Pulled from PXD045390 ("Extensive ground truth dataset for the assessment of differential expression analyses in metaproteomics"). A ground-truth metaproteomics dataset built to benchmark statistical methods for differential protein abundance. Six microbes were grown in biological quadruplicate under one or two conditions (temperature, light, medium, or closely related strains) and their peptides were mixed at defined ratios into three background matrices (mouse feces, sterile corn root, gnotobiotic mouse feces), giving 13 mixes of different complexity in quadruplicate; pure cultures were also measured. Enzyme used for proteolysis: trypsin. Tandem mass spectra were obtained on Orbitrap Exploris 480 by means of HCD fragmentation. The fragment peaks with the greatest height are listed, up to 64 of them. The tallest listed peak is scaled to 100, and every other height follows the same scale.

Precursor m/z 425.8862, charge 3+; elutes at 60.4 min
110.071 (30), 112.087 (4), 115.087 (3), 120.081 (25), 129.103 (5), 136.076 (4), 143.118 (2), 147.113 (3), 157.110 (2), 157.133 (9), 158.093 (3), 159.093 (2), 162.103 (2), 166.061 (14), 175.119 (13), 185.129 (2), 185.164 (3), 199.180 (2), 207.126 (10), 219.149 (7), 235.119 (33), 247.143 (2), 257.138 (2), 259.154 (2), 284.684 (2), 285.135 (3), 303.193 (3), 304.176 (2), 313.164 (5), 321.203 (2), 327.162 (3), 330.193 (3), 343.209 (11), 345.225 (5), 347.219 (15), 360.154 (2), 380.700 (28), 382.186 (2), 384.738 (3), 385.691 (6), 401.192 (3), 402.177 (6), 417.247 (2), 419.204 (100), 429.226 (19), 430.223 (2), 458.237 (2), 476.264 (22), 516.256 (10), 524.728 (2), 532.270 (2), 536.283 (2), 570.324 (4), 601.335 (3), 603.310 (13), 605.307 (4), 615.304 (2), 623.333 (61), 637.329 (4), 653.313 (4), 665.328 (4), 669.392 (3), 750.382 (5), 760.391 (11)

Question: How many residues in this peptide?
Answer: 10 residues.

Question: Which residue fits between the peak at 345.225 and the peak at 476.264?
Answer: gap=131.039; residue=methionine (M); residue mass=131.040

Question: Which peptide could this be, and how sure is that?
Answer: RFDPHFMAVR 99%

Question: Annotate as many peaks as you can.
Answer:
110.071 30 imm H
112.087 4 imm R-NH3
115.087 3 ?
120.081 25 imm F
129.103 5 ?
136.076 4 ?
143.118 2 ?
147.113 3 ?
157.110 2 y1-H2O
157.133 9 ?
158.093 3 y1-NH3
159.093 2 ?
162.103 2 ?
166.061 14 ?
175.119 13 y1
185.129 2 ?
185.164 3 ?
199.180 2 ?
207.126 10 int. PH-CO
219.149 7 ?
235.119 33 int. PH
247.143 2 ?
257.138 2 int. HF-CO
259.154 2 ?
284.684 2 ?
285.135 3 int. HF
303.193 3 ?
304.176 2 b2
313.164 5 ?
321.203 2 ?
327.162 3 b5++
330.193 3 ?
343.209 11 ?
345.225 5 y3
347.219 15 ?
360.154 2 int. FDP
380.700 28 y6++
382.186 2 int. PHF
384.738 3 ?
385.691 6 ?
401.192 3 b3-H2O
402.177 6 b3-NH3
417.247 2 ?
419.204 100 b3
429.226 19 y7++
430.223 2 ?
458.237 2 ?
476.264 22 y4
516.256 10 b4
524.728 2 ?
532.270 2 ?
536.283 2 ?
570.324 4 ?
601.335 3 ?
603.310 13 ?
605.307 4 ?
615.304 2 ?
623.333 61 y5
637.329 4 ?
653.313 4 b5
665.328 4 ?
669.392 3 ?
750.382 5 ?
760.391 11 y6

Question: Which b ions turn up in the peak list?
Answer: b2, b3, b4 and b5.

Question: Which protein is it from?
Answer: Inositol 2-dehydrogenase (idhA, Q1MD66, Rhizobium johnstonii), residues 123 to 132; it is shared, with other genes numbering 9.